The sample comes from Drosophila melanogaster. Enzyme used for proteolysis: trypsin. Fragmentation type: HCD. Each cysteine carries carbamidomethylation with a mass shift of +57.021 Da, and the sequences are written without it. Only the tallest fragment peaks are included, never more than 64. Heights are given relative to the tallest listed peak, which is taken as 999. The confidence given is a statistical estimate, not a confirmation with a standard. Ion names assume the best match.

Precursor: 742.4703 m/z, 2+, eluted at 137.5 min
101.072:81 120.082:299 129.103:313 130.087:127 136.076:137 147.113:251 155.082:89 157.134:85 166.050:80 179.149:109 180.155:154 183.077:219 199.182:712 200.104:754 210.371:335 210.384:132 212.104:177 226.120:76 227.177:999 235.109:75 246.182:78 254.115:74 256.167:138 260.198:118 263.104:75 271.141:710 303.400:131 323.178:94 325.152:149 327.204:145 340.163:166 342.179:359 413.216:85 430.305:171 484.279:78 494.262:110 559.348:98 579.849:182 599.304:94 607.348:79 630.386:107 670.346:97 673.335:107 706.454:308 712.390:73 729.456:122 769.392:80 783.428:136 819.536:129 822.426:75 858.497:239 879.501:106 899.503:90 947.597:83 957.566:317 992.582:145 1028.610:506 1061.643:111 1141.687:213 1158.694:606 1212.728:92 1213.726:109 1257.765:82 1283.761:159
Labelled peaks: 227.177 b2 | 199.182 a2 | 1158.694 y10 | 129.103 y1-H2O | 706.454 y6 | 147.113 y1 | 579.849 y10++ | 340.163 int(PNQ) | 136.076 imm Y | 819.536 y7 | 130.087 y1-NH3 | 260.198 y2 | 1061.643 y9 | 673.335 int(PNQIGY) | 413.216 int(NQIG) | 947.597 y8 | 1257.765 y11 | 101.072 imm Q
Top hit: LIVPNQIGYLILK (99%)
Formula: C72H122N16O17
Calculated monoisotopic mass: 1482.9174 Da
Share of listed intensity explained: 37%
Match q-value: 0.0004
From protein: Ragulator complex protein LAMTOR4 homolog (Lamtor4, Q9VZL6)
Protein positions: 9-21
Taxon: Drosophila melanogaster
Precursor neutral mass: 1482.926 Da
Residues whose order the peaks leave open: G8-I11